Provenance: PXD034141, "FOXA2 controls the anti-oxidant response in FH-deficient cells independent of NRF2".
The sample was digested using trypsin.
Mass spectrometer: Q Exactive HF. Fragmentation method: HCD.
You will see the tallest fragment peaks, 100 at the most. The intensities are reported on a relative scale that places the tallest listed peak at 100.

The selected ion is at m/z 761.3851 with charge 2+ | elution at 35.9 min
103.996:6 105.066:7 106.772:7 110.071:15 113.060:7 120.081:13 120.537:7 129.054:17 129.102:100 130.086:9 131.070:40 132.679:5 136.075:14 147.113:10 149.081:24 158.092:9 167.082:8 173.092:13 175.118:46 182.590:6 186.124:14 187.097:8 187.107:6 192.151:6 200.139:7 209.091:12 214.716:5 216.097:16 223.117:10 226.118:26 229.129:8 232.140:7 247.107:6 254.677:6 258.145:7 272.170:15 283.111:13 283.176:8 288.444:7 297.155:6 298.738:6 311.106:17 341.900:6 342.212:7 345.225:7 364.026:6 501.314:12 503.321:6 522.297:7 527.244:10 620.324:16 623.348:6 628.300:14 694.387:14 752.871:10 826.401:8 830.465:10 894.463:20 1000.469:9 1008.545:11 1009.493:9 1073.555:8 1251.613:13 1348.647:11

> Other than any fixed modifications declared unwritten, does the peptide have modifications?
Yes. Modification list: glutarylation on K3.

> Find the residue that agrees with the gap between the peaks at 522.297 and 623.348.
A gap of 101.051 fits threonine (T), residue mass 101.048.

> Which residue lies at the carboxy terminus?
It is arginine (R).

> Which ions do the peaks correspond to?
136.075 (immonium Y); 158.092 (y1-NH3); 175.118 (y1); 229.129 (y2-NH3); 342.212 (y3-NH3); 522.297 (y4); 623.348 (y5); 628.300 (b4); 694.387 (y6); 752.871 (p-NH3^2); 894.463 (y8); 1000.469 (b8); 1009.493 (y9); 1251.613 (y10)

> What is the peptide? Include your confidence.
NRK[+114.0317]DAEATYLAR (90%)

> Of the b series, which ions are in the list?
b4 and b8.